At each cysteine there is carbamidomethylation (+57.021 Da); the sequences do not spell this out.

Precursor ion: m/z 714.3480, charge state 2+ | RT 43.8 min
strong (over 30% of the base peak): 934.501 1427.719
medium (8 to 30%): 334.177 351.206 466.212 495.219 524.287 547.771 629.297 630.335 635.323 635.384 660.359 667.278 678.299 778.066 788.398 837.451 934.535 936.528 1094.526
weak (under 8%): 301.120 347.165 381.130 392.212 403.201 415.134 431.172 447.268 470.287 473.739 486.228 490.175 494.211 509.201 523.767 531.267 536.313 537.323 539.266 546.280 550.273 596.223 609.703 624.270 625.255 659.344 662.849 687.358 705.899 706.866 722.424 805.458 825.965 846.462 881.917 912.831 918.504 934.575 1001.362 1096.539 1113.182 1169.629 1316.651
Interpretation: LGYCPDSVFLEK, near certain, 99%
Precursor error: +0.8 ppm
Cleavages seen: 7 of 11
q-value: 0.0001
From protein: Sister-chromatid cohesion protein 3 (SCC3, O82265)
Organism: Arabidopsis thaliana
Neutral mass: 1426.681 Da
Order not shown by the fragments: L1-G2, F9-K12
Annotated peaks:
934.501 y8
334.177 b3
547.771 y9++
837.451 y7
635.384 y5
1094.526 y9
629.297 y10++
494.211 b4
536.313 y4
659.344 internal PDSVFL
722.424 y6

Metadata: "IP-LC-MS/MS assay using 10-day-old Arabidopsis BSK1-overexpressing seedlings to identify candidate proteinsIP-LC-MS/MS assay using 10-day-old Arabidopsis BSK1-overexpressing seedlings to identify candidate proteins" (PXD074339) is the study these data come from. The sample material stems from Arabidopsis thaliana. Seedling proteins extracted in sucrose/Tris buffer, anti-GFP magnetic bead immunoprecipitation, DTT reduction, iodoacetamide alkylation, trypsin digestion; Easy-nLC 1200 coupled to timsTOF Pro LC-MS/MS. Recorded for this sample: material: seedlings; time: 10 days; extract: anti-GFP immunoprecipitation. Digestion enzyme: trypsin. The peptide ions were fragmented by CID; the mass spectrometer was timsTOF Pro.